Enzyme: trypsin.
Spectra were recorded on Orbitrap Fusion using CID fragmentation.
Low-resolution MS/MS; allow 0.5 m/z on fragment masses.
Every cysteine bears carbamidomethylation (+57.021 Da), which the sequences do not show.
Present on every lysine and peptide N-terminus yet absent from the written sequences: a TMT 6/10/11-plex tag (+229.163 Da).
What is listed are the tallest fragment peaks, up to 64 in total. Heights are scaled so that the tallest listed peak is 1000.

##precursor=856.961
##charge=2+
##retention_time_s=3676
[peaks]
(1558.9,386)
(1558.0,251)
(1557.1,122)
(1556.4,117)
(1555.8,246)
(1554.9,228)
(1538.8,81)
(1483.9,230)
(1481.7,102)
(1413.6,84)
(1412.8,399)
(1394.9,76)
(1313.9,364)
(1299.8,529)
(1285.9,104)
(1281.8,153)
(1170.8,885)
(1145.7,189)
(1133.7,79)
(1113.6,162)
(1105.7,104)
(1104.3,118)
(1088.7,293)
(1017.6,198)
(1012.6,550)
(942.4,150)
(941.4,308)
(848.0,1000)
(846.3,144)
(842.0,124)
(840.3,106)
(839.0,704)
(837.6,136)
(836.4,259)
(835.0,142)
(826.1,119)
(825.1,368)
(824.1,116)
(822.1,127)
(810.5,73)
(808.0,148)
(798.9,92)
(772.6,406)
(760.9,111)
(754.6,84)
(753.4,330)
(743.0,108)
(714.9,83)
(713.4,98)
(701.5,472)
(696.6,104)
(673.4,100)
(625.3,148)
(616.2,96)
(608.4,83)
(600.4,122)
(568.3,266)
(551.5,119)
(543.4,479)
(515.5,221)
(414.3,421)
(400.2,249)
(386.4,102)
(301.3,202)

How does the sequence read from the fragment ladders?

The neutral mass of the precursor (m/z 856.961, 2+) is 1711.907 Da.

With water plus a proton (19.018) as the starting point, the y ladder from the C-terminus reads:
y ion 400.2: +381.2 = a stretch that the mass alone does not identify
y ion 568.3: +168.1 = a gap (could be A + P, in either order)
y ion 625.3: +57.0 = G
y ion 696.6: +71.3 = A
y ion 753.4: +56.8 = G
y ion 941.4: +188.0 = a gap (could be G + M, or S + T, in either order)
y ion 1012.6: +71.2 = A
y ion 1113.6: +101.0 = T
y ion 1170.8: +57.2 = G
y ion 1299.8: +129.0 = E
y ion 1412.8: +113.0 = L/I
The last y ion falls 300.1 short of MH+, which corresponds to A with the terminal +229.16

b ions: N-terminus first, starting mass one proton (1.007):
b1 301.3: +300.3 = A with the terminal +229.16
b2 414.3: +113.0 = L/I
b3 543.4: +129.1 = E
b4 600.4: +57.0 = G
b5 701.5: +101.1 = T
b6 772.6: +71.1 = A
b ion 1017.6: +245.0 = a gap (could be M + N, in either order)
b ion 1088.7: +71.1 = A
b ion 1145.7: +57.0 = G
b ion 1313.9: +168.2 = a gap (could be A + P, in either order)
b ion 1481.7: +167.8 = a gap (could be A + P, in either order)
b ion 1538.8: +57.1 = G
Step from the last b ion to MH+ less water: 156.1 = R

Reading, N- to C-terminus: ALEGTA[188.0]GAG[168.2][167.8]GR (unresolved stretches are given as masses). Mass does not tell L from I, so L stands for either.

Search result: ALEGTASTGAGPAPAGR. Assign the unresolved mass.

ST accounts for the 188.0 gap (calc. 188.080).
PA accounts for the 168.2 gap (calc. 168.090).
PA accounts for the 167.8 gap (calc. 168.090).
Whole peptide: calculated 1711.906 Da, measured 1711.907.

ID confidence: 0.99
Peak annotations: {"b1": 301.3, "a2": 386.4, "y4": 400.2, "b2": 414.3, "a3": 515.5, "b3": 543.4, "y6": 568.3, "b4": 600.4, "y7-NH3": 608.4, "y7": 625.3, "a5": 673.4, "y8": 696.6, "b5": 701.5, "y9": 753.4, "b6": 772.6, "y10-H2O": 836.4, "y10-H2O M+1": 837.6, "p-H2O++": 848.0, "y11": 941.4, "y11 M+1": 942.4, "y12": 1012.6, "b9": 1017.6, "b10": 1088.7, "y13": 1113.6, "b11": 1145.7, "y14": 1170.8, "y15": 1299.8, "b13": 1313.9, "y16-H2O": 1394.9, "y16": 1412.8, "b15": 1481.7, "b16": 1538.8}